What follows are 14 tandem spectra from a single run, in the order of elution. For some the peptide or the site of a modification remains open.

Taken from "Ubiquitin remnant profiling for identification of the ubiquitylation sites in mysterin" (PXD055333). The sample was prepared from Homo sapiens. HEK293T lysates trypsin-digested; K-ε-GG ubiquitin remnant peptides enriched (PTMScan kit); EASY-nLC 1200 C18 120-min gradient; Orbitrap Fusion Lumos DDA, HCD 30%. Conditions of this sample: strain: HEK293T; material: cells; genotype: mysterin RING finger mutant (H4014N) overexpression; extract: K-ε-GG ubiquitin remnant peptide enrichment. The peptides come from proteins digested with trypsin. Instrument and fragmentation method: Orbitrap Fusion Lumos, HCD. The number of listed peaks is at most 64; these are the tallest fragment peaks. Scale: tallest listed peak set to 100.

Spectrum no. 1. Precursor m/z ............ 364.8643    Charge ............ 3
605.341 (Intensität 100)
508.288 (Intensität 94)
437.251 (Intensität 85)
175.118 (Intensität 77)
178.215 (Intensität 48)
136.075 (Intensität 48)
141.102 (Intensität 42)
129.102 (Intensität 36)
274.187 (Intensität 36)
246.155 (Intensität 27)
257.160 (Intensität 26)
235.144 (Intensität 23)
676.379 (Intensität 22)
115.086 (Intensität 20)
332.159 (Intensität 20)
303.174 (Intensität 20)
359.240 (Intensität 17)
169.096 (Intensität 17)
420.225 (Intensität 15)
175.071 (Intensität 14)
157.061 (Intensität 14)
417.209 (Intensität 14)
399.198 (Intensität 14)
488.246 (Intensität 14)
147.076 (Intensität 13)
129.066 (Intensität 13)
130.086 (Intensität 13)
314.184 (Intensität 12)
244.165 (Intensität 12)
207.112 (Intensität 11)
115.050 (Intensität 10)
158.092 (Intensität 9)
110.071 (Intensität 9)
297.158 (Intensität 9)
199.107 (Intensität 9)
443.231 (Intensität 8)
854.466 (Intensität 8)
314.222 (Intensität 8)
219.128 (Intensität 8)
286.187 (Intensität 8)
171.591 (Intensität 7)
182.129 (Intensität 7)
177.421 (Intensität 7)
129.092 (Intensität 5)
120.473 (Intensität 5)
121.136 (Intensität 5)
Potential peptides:
  SSK[GG]APAYVR (0.99)
PTMs: a diglycine remnant of ubiquitin on K3
Explained intensity: 69%
Order taken from the database: none
Fragment matches: y1 (175.118); y2 (274.187); y3 (437.251); y3++ (219.128); y4 (508.288); y5 (605.341); y5++ (303.174); y6 (676.379); b2 (175.071); b3 (417.209); b4 (488.246); y1-NH3 (158.092); y2-NH3 (257.160); y3-NH3 (420.225); b2-H2O (157.061); b3-H2O (399.198); a2 (147.076); internal AP-CO (141.102); internal AP (169.096); internal K[GG]A-CO (286.187); internal K[GG]A (314.184); internal PAY (332.159); imm Y (136.075)

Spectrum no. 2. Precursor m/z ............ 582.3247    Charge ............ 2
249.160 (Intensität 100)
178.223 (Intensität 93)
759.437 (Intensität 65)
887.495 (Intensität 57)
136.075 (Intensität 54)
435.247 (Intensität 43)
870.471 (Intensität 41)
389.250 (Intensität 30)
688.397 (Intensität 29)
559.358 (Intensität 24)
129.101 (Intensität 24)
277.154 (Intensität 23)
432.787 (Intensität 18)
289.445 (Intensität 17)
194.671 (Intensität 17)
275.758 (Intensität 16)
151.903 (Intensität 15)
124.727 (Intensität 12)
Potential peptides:
  YLQAEAVK[GG]K (0.95)
PTMs: a diglycine remnant of ubiquitin on K8
Explained intensity: 72%
Order taken from the database: Y1-L2, A6-V7, K8-K9
Fragment matches: y2 (389.250); y4 (559.358); y5 (688.397); y6 (759.437); y7 (887.495); b2 (277.154); y1-H2O (129.101); y7-NH3 (870.471); y7-H2O++ (435.247); a2 (249.160); imm Y (136.075)

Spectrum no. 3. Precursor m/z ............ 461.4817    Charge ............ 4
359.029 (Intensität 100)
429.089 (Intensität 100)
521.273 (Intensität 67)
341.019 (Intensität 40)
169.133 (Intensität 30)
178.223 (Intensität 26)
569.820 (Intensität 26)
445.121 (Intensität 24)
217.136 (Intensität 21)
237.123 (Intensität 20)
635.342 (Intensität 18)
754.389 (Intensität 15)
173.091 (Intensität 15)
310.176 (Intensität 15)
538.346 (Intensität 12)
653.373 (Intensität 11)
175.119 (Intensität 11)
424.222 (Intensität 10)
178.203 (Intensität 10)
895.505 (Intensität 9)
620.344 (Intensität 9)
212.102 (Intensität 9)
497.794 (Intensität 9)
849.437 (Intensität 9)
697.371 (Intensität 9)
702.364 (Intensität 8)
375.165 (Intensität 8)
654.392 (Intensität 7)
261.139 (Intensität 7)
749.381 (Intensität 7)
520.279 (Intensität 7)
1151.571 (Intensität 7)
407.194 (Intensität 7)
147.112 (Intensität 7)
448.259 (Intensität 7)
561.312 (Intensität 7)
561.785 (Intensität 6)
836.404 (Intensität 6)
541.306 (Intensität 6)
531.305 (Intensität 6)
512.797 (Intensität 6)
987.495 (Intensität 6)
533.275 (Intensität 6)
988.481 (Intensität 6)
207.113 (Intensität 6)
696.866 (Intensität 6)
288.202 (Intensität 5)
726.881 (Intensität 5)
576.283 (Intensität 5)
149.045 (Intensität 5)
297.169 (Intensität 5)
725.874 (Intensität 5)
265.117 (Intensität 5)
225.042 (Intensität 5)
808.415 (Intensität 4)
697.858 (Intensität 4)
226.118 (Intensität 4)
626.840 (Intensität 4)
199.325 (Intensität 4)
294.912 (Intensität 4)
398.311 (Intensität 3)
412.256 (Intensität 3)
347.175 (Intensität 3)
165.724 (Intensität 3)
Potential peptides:
  ATYDKLC[Carbamidomethyl]K[GG]EVPNYK (0.80)
  ATYDK[GG]LC[Carbamidomethyl]KEVPNYK (0.15)
These differ only in where the modification sits.
Fragment matches, taking the likeliest candidate: y1 (147.112); y2 (310.176); y3 (424.222); y4 (521.273); y4++ (261.139); y5 (620.344); y6 (749.381); y8 (1151.571); y8++ (576.283); y10++ (696.866); y11++ (754.389); b2 (173.091); y3-NH3 (407.194); internal PNY (375.165); internal YDKL (520.279); y10++ isotope (697.371)

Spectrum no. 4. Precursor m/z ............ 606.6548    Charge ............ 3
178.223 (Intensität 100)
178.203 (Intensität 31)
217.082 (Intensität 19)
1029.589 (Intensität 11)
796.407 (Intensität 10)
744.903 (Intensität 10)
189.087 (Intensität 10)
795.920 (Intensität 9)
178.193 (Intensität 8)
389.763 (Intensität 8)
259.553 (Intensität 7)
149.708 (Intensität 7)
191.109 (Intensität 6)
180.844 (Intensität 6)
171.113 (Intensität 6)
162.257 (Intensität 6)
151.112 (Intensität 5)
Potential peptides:
  SELTETQAEK[GG]VVLEK (0.40)
  SELTETQAEKVVLEK[GG] (0.15)
These differ only in where the modification sits.
Fragment matches, taking the likeliest candidate: y8 (1029.589); y12++ (744.903); b2 (217.082); a2 (189.087)

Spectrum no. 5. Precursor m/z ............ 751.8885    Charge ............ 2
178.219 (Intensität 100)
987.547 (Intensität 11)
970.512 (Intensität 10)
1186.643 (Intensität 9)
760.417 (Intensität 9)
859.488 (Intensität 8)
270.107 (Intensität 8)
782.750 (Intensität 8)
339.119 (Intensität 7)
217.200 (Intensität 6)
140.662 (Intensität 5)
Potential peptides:
  [Acetyl]-ASSDIQVK[GG]ELEK (0.90)
PTMs: acetylation on the N-terminus and a diglycine remnant of ubiquitin on K8
Explained intensity: 26%
Order taken from the database: A1-I5, K8-K12
Fragment matches: y5 (760.417); y6 (859.488); y7 (987.547); y7-NH3 (970.512); b3-H2O (270.107)

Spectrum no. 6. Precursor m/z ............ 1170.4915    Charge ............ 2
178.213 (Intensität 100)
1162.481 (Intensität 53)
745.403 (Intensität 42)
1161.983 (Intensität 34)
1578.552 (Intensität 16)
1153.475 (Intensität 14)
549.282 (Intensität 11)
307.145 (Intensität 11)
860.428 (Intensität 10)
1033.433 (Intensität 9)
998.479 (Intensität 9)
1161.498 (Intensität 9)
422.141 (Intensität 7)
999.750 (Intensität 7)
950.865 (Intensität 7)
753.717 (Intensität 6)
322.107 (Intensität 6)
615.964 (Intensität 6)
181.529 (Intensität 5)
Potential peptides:
  QFC[Carbamidomethyl]FNC[Carbamidomethyl]GENWHDPVK[GG]C[Carbamidomethyl]K (0.90)
PTMs: carbamidomethylation on C3, carbamidomethylation on C6, a diglycine remnant of ubiquitin on K15 and carbamidomethylation on C16
Explained intensity: 51%
Order taken from the database: Q1-H11, P13-V14, C16-K17
Fragment matches: y2 (307.145); y3 (549.282); y5 (745.403); y6 (860.428); b12-NH3 (1578.552); p-H2O++ (1161.498); p-NH3++ (1161.983); p-NH3++ isotope (1162.481)

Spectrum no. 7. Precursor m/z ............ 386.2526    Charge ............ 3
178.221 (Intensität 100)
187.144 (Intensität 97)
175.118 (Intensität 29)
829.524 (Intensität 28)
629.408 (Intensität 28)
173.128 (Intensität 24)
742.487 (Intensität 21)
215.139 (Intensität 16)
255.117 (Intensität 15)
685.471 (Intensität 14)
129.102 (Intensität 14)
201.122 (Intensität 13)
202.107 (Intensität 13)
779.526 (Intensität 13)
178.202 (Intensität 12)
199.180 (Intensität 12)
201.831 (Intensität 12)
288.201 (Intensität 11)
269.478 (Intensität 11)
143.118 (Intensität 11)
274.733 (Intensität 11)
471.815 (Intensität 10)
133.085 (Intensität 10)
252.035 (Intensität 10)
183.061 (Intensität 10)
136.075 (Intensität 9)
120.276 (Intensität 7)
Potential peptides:
  TLLSLK[GG]VLR (0.99)
PTMs: a diglycine remnant of ubiquitin on K6
Explained intensity: 49%
Order taken from the database: T1-L2, K6-V7
Fragment matches: y1 (175.118); y2 (288.201); y4 (629.408); y5 (742.487); y6 (829.524); y7++ (471.815); b2 (215.139); a2 (187.144); internal LS-CO (173.128); internal LS (201.122)

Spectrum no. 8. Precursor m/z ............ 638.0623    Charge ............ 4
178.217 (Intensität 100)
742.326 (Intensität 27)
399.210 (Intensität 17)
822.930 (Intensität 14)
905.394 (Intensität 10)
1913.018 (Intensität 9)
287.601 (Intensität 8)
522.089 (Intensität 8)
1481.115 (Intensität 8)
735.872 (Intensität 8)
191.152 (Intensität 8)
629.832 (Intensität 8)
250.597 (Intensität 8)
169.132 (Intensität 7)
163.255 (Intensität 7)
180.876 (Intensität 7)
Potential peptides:
  QRNPMDYPVEDAFC[Carbamidomethyl]K[GG]PQLVK (0.45)
  QRNPMDYPVEDAFC[Carbamidomethyl]KPQLVK[GG] (0.15)
These differ only in where the modification sits.
Fragment matches, taking the likeliest candidate: y13++ (822.930); b3 (399.210); b6 (742.326); b7 (905.394)

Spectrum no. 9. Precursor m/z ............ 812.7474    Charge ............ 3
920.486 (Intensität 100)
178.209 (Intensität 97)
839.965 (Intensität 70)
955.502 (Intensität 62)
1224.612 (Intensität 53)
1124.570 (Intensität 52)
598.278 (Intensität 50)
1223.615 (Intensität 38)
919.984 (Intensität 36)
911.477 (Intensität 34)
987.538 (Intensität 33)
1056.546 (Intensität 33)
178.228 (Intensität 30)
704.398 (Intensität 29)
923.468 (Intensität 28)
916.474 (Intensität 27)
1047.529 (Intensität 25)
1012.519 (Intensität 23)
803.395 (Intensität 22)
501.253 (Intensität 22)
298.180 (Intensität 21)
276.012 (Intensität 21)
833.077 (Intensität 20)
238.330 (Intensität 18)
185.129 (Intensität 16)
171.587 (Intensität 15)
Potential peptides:
  [Gln->pyro-Glu]-QTISNAC[Carbamidomethyl]GTIGLIHAIANNK[GG]DK (0.75)
  [Gln->pyro-Glu]-QTISNAC[Carbamidomethyl]GTIGLIHAIANNKDK[GG] (0.15)
These differ only in where the modification sits.
Fragment matches, taking the likeliest candidate: y6 (803.395); y7 (916.474); y8 (987.538); y9 (1124.570); y12++ (704.398); y15++ (839.965); y16++ (919.984); y17++ (955.502); y18++ (1012.519); b6 (598.278); y16-NH3++ (911.477); y19-NH3++ (1047.529); a3 (298.180); internal AI (185.129)

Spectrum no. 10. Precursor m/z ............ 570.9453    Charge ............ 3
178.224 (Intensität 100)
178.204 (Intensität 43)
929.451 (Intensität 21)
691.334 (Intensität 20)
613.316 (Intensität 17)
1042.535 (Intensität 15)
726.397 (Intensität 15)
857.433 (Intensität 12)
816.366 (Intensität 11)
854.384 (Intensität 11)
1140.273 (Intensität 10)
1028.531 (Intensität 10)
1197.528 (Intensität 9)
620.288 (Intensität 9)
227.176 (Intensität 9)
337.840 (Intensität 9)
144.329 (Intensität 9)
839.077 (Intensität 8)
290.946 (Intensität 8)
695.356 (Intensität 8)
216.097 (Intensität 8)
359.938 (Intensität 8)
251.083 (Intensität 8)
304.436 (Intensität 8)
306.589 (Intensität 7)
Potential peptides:
  RYWNAYMLFYQR (0.90)
PTMs: none
Explained intensity: 21%
Order taken from the database: R1-N4, F9-R12
Fragment matches: y4 (613.316); y5 (726.397); y6 (857.433); b4 (620.288); b5 (691.334); b6 (854.384)

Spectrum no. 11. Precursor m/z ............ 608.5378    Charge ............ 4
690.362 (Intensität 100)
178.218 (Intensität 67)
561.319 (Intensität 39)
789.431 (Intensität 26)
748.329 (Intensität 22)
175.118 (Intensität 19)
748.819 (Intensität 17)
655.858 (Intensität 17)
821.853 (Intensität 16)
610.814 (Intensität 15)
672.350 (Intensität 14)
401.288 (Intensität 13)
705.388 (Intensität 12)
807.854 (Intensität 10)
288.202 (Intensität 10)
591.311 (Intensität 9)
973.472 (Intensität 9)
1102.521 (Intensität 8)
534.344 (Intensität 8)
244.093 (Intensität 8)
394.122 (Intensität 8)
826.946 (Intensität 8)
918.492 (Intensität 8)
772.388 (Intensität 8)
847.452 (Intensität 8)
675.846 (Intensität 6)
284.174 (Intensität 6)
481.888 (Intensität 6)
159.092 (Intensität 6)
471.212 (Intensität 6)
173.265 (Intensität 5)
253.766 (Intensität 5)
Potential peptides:
  AEKEC[Carbamidomethyl]K[GG]IEYDDFVEC[Carbamidomethyl]LLR (0.50)
  AEK[GG]EC[Carbamidomethyl]KIEYDDFVEC[Carbamidomethyl]LLR (0.45)
These differ only in where the modification sits.
Fragment matches, taking the likeliest candidate: y1 (175.118); y2 (288.202); y3 (401.288); y4 (561.319); y5 (690.362); y6 (789.431); b7 (973.472); b8 (1102.521); b11++ (748.329); b12++ (821.853); y5-H2O (672.350); y6-NH3 (772.388); y7-H2O (918.492); internal YDD (394.122)

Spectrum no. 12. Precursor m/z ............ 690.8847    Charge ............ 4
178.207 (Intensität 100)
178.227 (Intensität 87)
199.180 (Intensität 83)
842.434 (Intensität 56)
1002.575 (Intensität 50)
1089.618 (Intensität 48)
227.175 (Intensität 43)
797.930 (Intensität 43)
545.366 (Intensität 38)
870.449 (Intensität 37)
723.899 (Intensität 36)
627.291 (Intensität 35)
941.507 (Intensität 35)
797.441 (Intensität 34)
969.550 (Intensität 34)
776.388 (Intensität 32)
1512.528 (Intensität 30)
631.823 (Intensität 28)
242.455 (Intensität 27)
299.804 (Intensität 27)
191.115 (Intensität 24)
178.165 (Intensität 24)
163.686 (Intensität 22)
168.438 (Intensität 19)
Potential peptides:
  ILTGGADKNVVVFDK[GG]SSEQILATLK (0.90)
PTMs: a diglycine remnant of ubiquitin on K15
Explained intensity: 37%
Order taken from the database: T3-V10, D14-K15, S17-I20, L21-K25
Fragment matches: y5 (545.366); y9 (1002.575); y10 (1089.618); y12++ (723.899); y13++ (797.441); b2 (227.175); b10 (969.550); a2 (199.180)

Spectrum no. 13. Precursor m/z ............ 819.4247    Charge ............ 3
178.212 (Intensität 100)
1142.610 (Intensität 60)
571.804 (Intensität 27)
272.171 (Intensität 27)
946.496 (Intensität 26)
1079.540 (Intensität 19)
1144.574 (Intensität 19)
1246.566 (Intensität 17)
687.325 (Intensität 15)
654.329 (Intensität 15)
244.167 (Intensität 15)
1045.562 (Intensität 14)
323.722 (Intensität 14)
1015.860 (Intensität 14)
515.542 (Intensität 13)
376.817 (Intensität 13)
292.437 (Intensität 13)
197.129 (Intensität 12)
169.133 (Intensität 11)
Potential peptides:
  AEVLK[GG]SEDGASLPVMDLTELPK (0.60)
Fragment matches: y2 (244.167); y8 (946.496); y9 (1045.562); y10 (1142.610); y10++ (571.804)

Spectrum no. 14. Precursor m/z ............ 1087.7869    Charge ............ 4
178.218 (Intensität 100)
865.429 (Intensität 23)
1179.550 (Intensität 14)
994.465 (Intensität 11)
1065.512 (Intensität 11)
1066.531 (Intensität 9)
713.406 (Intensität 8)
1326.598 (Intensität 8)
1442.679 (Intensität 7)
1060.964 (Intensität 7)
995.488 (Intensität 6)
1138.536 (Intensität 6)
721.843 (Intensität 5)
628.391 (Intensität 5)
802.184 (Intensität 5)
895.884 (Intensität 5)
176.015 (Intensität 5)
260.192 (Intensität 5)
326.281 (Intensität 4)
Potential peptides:
  SAQGC[Carbamidomethyl]DLLQNLQNITQGAK[GG]IPLIVC[Carbamidomethyl]GDFNAEPTEEVYK (0.60)
Fragment matches: y7 (865.429); y8 (994.465); y9 (1065.512); y10 (1179.550); y11 (1326.598); b13 (1442.679)